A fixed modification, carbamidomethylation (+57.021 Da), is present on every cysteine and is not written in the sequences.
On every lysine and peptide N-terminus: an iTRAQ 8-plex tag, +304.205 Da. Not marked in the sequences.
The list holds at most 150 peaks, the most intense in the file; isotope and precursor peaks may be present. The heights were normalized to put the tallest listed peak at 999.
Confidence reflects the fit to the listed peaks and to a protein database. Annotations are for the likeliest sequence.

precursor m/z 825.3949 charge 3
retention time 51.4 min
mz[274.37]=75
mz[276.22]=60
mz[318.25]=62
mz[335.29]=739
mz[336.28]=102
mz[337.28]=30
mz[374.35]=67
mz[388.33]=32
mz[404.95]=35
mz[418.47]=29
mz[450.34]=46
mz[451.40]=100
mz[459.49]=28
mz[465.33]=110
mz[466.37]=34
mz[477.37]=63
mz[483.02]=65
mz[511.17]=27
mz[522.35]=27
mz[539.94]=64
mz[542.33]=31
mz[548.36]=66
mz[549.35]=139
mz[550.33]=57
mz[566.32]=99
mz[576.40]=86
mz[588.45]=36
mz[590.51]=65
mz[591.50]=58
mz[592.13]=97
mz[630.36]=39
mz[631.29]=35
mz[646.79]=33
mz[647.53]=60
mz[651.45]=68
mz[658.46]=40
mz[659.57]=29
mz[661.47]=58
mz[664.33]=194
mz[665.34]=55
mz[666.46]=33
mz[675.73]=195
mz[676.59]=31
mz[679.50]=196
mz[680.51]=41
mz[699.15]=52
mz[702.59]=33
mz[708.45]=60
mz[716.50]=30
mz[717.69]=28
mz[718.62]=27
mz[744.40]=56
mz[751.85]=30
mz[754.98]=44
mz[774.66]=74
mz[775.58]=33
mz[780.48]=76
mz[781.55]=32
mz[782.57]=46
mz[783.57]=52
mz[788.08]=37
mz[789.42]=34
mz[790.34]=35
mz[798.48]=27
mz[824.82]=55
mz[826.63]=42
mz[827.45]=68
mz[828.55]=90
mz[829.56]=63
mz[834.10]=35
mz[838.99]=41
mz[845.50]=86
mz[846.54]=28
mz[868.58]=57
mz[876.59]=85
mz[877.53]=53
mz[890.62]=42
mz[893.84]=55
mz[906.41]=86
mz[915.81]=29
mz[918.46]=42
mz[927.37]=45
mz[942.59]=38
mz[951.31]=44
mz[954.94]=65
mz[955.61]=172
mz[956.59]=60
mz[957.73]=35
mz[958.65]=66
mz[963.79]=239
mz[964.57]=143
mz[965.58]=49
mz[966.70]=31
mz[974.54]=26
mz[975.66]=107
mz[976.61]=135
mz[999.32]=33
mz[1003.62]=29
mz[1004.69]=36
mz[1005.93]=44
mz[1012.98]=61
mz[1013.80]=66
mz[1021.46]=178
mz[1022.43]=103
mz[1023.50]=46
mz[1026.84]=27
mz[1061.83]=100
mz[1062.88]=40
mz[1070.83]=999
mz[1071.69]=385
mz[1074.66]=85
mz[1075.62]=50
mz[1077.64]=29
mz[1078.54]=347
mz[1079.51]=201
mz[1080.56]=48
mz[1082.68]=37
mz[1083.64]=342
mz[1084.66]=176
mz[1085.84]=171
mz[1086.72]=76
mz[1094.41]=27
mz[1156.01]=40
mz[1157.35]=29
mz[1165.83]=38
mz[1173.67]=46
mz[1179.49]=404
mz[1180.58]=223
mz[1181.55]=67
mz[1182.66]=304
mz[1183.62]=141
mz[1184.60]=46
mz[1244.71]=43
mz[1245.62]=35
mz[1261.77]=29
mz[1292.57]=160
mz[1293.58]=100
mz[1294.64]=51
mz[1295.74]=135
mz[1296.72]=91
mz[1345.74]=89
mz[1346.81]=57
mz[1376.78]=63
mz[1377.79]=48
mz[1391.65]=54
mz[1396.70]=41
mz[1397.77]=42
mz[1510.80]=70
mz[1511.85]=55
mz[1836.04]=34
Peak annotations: 335.29 [y2], 450.34 [y3], 549.35 [y4], 664.33 [y5], 827.45 [y6], 1021.46 [y8], 1078.54 [y9], 539.94 [y9^2], 1179.49 [y10], 1292.57 [y11], 1391.65 [y12], 834.10 [y14^2], 465.33 [b1], 566.32 [b2], 679.50 [b3], 955.61 [b5], 1083.64 [b6], 1182.66 [b7], 592.13 [b7^2], 1295.74 [b8], 1510.80 [b11], 906.41 [b13^2], 963.79 [b14^2], 1070.83 [b16^2], 318.25 [y2-NH3], 548.36 [b2-H2O], 661.47 [b3-H2O], 1061.83 [b16-H2O^2], 651.45 [a3], 466.37 [b1 isotope], 550.33 [y4 isotope], 665.34 [y5 isotope], 680.51 [b3 isotope], 956.59 [b5 isotope], 1022.43 [y8 isotope], 1079.51 [y9 isotope], 1084.66 [b6 isotope], 1180.58 [y10 isotope], 1183.62 [b7 isotope], 1293.58 [y11 isotope], 1296.72 [b8 isotope], 1511.85 [b11 isotope]
Candidate: CTLEFQVITGGHYDVDCR
ID confidence: secure
Close rivals: nothing close
Formula: C99[13C]7H164N29[15N]O34S2
Precursor error: -1.8 ppm
Bond coverage: 16 of 17
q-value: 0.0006
Neutral mass: 2473.163 Da
Residues whose order the peaks leave open: C17-R18

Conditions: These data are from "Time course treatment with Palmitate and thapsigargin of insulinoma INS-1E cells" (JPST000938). Taxonomy: Rattus rattus. Experimental condition: material: INS-1E insulinoma cells; strain: INS-1E. The enzyme used for digestion was trypsin. The instrument in this experiment was LTQ Orbitrap Velos; ions were fragmented by CID. Expect fragment mass errors of up to 0.5 m/z.